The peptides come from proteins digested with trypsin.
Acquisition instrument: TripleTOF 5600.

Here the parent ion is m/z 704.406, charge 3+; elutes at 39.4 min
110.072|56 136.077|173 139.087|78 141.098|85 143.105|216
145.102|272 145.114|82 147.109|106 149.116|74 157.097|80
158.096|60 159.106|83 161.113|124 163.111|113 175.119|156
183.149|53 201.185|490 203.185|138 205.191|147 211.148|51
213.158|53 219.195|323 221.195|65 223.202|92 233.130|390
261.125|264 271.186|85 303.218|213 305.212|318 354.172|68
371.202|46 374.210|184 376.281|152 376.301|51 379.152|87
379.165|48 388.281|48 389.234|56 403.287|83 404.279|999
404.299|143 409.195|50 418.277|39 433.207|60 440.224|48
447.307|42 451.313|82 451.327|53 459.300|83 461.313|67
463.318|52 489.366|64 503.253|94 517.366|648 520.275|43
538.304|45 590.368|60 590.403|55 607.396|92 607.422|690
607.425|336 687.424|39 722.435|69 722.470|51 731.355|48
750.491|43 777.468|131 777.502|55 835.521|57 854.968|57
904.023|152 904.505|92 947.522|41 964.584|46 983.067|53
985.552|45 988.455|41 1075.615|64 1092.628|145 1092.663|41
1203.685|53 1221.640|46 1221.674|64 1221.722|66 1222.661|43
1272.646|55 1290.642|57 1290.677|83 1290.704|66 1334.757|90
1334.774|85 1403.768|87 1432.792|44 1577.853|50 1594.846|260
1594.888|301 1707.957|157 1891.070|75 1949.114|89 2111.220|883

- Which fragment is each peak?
  136.077  imm. Y
175.119  y1
305.212  whole tag
374.210  int. LPY
376.281  a1
404.279  b1
489.366  a2
503.253  int. PYLE
517.366  b2
538.304  y6-NH3++
590.403  y2-NH3
607.422  y2
722.435  y3
777.468  b4
835.521  y4
964.584  y5
1075.615  y6-NH3
1092.628  y6
1203.685  y7-H2O
1221.674  y7
1334.757  y8
1577.853  y10-NH3
1594.888  y10
1707.957  y11
2111.220  p

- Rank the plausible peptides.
  - [+304.2054]-VLPYLEQELDK[+304.2054]R [0.99]

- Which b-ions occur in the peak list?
  b1, b2 and b4.

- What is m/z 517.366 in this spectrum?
  Ion: b2. m/z: 517.366. Corresponds to the first 2 residues (VL), charge 1+.

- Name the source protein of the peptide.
  glyoxylate reductase (NADP(+)) (Ahy_B09g094879, A0A444XCB6), residues 12 to 23; it is shared, with other genes numbering 1.